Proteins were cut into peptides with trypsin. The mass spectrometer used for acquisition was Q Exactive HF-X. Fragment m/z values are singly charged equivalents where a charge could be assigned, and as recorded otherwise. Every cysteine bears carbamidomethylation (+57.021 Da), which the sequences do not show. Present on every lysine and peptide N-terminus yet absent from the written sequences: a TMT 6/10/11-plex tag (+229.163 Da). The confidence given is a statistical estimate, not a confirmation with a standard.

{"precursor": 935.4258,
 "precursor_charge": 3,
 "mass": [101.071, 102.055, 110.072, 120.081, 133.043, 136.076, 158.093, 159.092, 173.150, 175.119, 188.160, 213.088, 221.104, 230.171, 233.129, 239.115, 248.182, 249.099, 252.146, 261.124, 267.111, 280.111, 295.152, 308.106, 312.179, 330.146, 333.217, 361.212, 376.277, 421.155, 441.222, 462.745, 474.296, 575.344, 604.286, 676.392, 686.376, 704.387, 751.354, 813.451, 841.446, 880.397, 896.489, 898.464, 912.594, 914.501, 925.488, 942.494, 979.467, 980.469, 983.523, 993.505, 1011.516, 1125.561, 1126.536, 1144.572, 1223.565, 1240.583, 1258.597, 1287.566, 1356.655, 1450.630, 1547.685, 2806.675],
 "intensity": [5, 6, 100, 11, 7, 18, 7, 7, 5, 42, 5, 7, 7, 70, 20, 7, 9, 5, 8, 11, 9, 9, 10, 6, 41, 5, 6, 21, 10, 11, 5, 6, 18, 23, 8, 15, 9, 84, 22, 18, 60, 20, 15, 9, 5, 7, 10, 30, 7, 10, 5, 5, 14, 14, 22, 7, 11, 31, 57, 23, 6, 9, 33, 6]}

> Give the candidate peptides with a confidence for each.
{"MITEHTSNDPYCFVEFYEHR": "secure"}

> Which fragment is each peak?
110.072 -> H immonium, 704.387 -> b4, 230.171 -> intact tag, 841.446 -> b5, 1258.597 -> b9, 175.119 -> y1, 312.179 -> y2, 1240.583 -> b9-H2O, 942.494 -> b6, 575.344 -> b3, 1126.536 -> y8, 751.354 -> y5, 361.212 -> b1, 880.397 -> y6, 233.129 -> internal-PY-CO, 474.296 -> b2, 136.076 -> Y immonium, 813.451 -> a5, 676.392 -> a4, 1125.561 -> b8-H2O, 1011.516 -> b7-H2O, 261.124 -> internal-PY, 421.155 -> internal-PYC, 120.081 -> F immonium, 295.152 -> y2-NH3, 267.111 -> internal-EH, 686.376 -> b4-H2O, 280.111 -> internal-CF-CO, 604.286 -> y4, 979.467 -> y7, 239.115 -> internal-HT, 221.104 -> internal-HT-H2O, 213.088 -> internal-DP, 158.093 -> y1-NH3, 914.501 -> a6, 133.043 -> C(cam) immonium, 308.106 -> internal-CF, 462.745 -> b6-H2O^2+, 333.217 -> a1, 102.055 -> E immonium, 441.222 -> y3, 249.099 -> internal-EH-H2O